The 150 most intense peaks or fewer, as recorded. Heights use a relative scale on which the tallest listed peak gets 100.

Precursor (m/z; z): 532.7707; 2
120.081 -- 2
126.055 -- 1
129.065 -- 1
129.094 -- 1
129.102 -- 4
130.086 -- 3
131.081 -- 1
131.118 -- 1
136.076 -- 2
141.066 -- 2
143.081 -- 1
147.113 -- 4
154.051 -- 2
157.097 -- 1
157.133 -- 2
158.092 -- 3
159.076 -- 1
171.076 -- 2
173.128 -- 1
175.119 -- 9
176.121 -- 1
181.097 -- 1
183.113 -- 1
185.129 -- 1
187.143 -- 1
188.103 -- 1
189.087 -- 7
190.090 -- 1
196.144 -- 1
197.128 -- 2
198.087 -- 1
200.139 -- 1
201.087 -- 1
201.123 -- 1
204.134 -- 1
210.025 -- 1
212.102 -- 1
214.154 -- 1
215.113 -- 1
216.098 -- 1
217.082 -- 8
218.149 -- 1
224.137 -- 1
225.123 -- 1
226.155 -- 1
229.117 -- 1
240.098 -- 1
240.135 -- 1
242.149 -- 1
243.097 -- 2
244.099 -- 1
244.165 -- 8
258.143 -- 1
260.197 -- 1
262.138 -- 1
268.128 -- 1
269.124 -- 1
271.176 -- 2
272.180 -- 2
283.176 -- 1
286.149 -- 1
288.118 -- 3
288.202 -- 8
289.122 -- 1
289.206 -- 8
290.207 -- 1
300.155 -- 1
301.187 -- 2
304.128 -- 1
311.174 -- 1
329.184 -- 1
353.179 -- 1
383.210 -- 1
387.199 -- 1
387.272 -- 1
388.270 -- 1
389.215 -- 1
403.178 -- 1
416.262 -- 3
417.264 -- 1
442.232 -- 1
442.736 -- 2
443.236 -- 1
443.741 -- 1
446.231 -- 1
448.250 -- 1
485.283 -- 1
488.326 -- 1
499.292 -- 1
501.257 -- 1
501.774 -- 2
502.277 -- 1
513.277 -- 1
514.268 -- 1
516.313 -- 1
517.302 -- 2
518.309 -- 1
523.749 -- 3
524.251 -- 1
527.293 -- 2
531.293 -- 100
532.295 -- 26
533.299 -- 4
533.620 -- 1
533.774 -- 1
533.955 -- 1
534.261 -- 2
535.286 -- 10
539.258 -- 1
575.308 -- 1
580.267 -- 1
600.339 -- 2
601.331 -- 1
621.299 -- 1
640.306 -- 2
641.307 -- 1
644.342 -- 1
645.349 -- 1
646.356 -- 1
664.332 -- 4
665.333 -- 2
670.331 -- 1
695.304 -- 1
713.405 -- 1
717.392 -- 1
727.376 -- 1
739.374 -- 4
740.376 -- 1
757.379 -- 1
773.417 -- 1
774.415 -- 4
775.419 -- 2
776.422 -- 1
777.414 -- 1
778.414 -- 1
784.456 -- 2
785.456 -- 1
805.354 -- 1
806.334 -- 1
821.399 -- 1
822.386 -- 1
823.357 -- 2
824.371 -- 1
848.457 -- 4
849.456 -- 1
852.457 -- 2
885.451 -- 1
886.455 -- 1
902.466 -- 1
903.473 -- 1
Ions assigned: 129.102 = y1-H2O, 130.086 = y1-NH3, 147.113 = y1, 189.087 = a2, 190.090 = a2 M+1, 217.082 = b2, 260.197 = y2, 288.118 = b3, 289.122 = b3 M+1, 389.215 = y6++, 499.292 = y4-H2O, 517.302 = y4, 518.309 = y4 M+1, 600.339 = y5-CH4SO, 664.332 = y5, 665.333 = y5 M+1, 777.414 = y6, 778.414 = y6 M+1, 784.456 = y7-CH4SO, 785.456 = y7-CH4SO M+1, 805.354 = b7, 848.457 = y7, 849.456 = y7 M+1
Proposed peptide: SEAIM(+15.99)EQLK
Match confidence: confident, 99%
Alternatives: none found
Modifications: oxidation on M5
Calculated monoisotopic mass: 1063.5220 Da
Explained intensity: 15%
Cleavages seen: 6 of 8
Protein match: Inhibitor of nuclear factor kappa-B kinase-interacting protein (IKBIP, Q70UQ0)
Position in protein: 103-111

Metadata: Derived from Homo sapiens. Experimental condition: strain: SUM159; material: cancer cells; resistance: MZ1-resistant; extract: total proteome. The digesting enzyme was trypsin. Dissociation method: HCD.